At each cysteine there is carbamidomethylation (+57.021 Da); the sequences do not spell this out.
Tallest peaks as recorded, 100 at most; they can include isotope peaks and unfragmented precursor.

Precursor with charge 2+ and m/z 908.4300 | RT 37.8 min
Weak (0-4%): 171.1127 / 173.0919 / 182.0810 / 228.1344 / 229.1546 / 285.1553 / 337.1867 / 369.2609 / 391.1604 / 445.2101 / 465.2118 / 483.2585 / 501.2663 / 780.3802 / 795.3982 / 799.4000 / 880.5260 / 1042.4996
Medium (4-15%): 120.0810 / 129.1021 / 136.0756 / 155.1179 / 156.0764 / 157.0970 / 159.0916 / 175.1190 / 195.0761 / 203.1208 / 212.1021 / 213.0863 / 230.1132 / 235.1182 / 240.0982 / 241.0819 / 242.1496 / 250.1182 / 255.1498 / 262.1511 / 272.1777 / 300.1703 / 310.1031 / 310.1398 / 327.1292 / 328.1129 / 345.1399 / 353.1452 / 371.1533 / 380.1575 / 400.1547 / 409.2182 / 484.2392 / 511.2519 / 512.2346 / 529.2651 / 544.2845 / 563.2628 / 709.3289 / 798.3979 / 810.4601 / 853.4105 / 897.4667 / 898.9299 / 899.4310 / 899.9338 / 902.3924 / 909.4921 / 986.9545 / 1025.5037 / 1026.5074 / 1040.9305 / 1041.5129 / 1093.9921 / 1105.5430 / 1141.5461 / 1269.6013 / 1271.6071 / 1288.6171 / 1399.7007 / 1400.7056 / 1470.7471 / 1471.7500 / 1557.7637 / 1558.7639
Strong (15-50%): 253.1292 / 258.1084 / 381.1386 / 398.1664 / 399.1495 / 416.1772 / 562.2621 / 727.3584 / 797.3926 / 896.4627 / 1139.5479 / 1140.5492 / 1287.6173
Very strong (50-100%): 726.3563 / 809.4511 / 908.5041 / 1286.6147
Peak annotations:
y1 +R 175.1190
y2 +S 262.1511
y3 +F 409.2182
y6 +PGY 726.3563
y7 +A 797.3926
y8 +V 896.4627
y9 +E 1025.5037
y10 +N 1139.5479
y11 +F 1286.6147
y12 +I 1399.7007
y13 +A 1470.7471
y14 +S 1557.7637
b2 +QE 258.1084
b3 +S 345.1399
b4 +A 416.1772
b5 +I 529.2651
y6-NH3 709.3289
b2-H2O 240.0982
b2-NH3 241.0819
b3-H2O 327.1292
b3-NH3 328.1129
b4-H2O 398.1664
b4-NH3 399.1495
b5-H2O 511.2519
b5-NH3 512.2346
b8-NH3 902.3924
a2 230.1132
a5 501.2663
prec-H2O++ 898.9299
prec-NH3++ 899.4310
int VA 171.1127
int FNE 391.1604
int PGYF 465.2118
immonium F 120.0810
immonium Y 136.0756
b4-NH3 iso1 400.1547
y6 iso1 727.3584
y7 iso1 798.3979
y7 iso2 799.4000
y8 iso1 897.4667
prec-NH3++ iso1 899.9338
y9 iso1 1026.5074
y10 iso1 1140.5492
y10 iso2 1141.5461
y11 iso1 1287.6173
y11 iso2 1288.6171
y12 iso1 1400.7056
y13 iso1 1471.7500
y14 iso1 1558.7639
Ranking: {"QESAIFNEVAPGYFSR with an M+1 precursor": "high"}
Mods: none; Share of listed intensity explained: 55%; Protein: Secreted and transmembrane protein 1 (SECTM1, Q8WVN6); Residues: 73-88; Species: Homo sapiens

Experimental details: The sample was prepared from Homo sapiens. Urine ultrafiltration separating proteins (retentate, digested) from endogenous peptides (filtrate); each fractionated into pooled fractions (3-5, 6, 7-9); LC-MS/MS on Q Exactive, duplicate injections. Recorded for this sample: material: urine; clinical group: healthy; extract: protein fraction (ultrafiltration retentate, digested); fraction: fraction 3-5; method: LC-MS/MS, Q Exactive. Fragmentation was carried out by HCD.